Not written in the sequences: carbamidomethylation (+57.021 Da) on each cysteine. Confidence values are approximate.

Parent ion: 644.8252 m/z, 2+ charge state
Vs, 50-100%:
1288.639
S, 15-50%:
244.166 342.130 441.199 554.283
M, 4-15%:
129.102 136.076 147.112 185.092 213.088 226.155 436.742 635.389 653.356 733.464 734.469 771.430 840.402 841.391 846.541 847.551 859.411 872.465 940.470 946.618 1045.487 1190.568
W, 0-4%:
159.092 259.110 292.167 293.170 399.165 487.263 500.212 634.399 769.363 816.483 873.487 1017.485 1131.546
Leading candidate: [Gln->pyro-Glu]-QFGTTQGRWPK
How sure: 99%
Formula: C59H85N17O16 | Theoretical neutral mass: 1287.6360 Da | Precursor error: -0.1 ppm | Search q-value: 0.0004 | Order taken from the database: Q1-F2, Q6-R8
Marked peaks:
ion	m/z
y1-H2O	129.10
y1	147.11
Imm-W	159.09
y2-H2O	226.16
y2	244.17
b2	259.11
b4-H2O	399.17
y7^2+	436.74
y8^2+	487.26
b5-H2O	500.21
y6	771.43
b8-H2O	841.39
b8	859.41
y7	872.47
a9	1017.49
b9	1045.49
precursor	1288.64

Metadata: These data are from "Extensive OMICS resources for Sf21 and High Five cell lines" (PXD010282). Species in the dataset: Spodoptera frugiperda and Trichoplusia ni. The protein sample was treated with trypsin for digestion. Peaks come from MaxQuant's processed lists, in which most multiply charged fragments are given as 1+.